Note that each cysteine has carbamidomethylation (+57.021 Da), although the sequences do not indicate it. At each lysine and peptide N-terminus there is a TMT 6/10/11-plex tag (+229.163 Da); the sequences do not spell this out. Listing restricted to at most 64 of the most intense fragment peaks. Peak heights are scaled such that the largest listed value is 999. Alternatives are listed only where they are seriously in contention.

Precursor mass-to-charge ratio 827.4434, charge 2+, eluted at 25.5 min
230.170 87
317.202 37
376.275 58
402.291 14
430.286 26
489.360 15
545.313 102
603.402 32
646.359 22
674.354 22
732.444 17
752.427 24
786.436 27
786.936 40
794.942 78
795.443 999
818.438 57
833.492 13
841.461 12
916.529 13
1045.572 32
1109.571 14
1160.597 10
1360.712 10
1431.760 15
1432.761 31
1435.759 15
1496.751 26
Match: SIDEM[Oxidation]TENLK, 0.99
Modifications: oxidation on M5
Calculated mass: 1652.8697 Da
Explained intensity: 85%
Bonds covered: 9 of 9
Measured neutral mass: 1652.872 Da
Identified fragments: 795.443 -> prec-CH4SO(2+) | 545.313 -> b3 | 230.170 -> cleaved tag | 376.275 -> y1 | 818.438 -> prec-H2O(2+) | 317.202 -> b1 | 1045.572 -> y7-CH4SO | 603.402 -> y3 | 430.286 -> b2 | 674.354 -> b4 | 646.359 -> a4 | 732.444 -> y4 | 489.360 -> y2 | 1109.571 -> y7 | 402.291 -> a2 | 833.492 -> y5 | 916.529 -> y6-CH4SO | 1160.597 -> y8-CH4SO

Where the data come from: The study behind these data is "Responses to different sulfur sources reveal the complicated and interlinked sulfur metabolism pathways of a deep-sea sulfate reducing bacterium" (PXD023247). The sample was sourced from Oceanidesulfovibrio marinus. The sample: run type: fraction series; strain: CS1; material: cells. Digested with trypsin. Mass spectrometer Q Exactive Plus, fragmentation HCD.